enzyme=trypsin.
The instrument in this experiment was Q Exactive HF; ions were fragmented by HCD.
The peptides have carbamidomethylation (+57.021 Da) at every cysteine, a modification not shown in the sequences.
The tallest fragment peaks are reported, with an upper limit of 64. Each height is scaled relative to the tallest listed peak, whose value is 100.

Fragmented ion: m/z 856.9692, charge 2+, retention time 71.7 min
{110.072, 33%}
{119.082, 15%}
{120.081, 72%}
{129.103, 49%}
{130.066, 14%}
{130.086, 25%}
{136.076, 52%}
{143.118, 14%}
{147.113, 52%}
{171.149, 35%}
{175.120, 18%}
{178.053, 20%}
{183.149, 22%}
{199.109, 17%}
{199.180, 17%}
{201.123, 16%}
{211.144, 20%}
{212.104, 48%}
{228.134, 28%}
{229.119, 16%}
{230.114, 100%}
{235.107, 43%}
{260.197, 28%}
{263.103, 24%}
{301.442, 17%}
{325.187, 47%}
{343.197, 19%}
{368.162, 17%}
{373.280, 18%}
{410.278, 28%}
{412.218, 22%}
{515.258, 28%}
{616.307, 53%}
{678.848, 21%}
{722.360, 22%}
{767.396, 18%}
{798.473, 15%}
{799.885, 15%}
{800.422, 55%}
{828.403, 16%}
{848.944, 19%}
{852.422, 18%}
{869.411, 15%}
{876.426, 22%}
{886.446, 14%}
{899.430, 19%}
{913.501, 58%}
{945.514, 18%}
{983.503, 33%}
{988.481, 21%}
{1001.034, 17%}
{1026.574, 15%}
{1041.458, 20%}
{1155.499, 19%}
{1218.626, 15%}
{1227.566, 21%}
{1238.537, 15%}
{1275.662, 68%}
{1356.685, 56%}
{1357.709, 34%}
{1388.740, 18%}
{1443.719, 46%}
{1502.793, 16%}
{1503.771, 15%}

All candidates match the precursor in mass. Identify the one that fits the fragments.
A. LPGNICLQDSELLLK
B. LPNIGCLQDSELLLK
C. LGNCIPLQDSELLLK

Option B, LPNIGCLQDSELLLK. Matching the b and y ions to the spectrum gives 9 for A, 12 for B and 6 for C.

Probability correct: 0.99
Ions assigned: 147.113 y1 +K, 260.197 y2 +L, 373.280 y3 +L, 945.514 y8, 1218.626 y10 +CL, 1275.662 y11 +G, 1388.740 y12 +I, 1502.793 y13 +N, 800.422 y14²⁺ +P, 211.144 b2 +LP, 325.187 b3 +N, 1227.566 b11, 129.103 y1-H2O, 130.086 y1-NH3, 183.149 a2